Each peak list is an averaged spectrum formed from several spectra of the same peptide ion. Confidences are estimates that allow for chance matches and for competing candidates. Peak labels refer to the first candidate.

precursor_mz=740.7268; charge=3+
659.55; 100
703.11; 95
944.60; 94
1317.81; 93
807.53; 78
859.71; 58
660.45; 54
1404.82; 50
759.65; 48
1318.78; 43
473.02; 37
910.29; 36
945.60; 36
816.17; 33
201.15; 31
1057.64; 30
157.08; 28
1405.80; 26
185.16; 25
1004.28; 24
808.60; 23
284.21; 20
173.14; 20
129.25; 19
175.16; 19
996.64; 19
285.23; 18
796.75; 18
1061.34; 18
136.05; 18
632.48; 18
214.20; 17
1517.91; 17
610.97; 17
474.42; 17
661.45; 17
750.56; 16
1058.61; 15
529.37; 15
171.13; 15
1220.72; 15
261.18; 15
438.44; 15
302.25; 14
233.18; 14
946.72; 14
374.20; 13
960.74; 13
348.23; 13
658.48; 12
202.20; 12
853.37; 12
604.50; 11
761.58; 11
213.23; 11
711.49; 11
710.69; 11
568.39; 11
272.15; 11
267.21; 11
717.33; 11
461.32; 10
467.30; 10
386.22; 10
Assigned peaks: y1 (175.16) | y4 (474.42) | y5²⁺ (302.25) | y6 (660.45) | y7 (807.53) | y8 (944.60) | y8²⁺ (473.02) | y9 (1057.64) | y9²⁺ (529.37) | y10 (1220.72) | y10²⁺ (610.97) | y11 (1317.81) | y11²⁺ (659.55) | y12 (1404.82) | y12²⁺ (703.11) | y13 (1517.91) | y13²⁺ (759.65) | y14²⁺ (816.17) | y15²⁺ (859.71) | y16²⁺ (910.29) | y17²⁺ (960.74) | y18²⁺ (1004.28) | y20²⁺ (1061.34) | b2 (157.08) | b3 (214.20) | y13-H2O²⁺ (750.56) | a2 (129.25) | imm(Y) (136.05) | y6 isotope (661.45) | y7 isotope (808.60) | y8 isotope (945.60) | y9 isotope (1058.61) | y11 isotope (1318.78) | y12 isotope (1405.80)
Assignment: VGGSTTSLLSPYLHFGELSVR (prob. 99%)
Mods: none
Matched intensity: 74%
Bonds covered: 18 of 20
Order not shown by the fragments: L18-V20

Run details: The sample originates from Zea mays. Acquired with HCD fragmentation. Fragment m/z values are accurate only to about 0.5.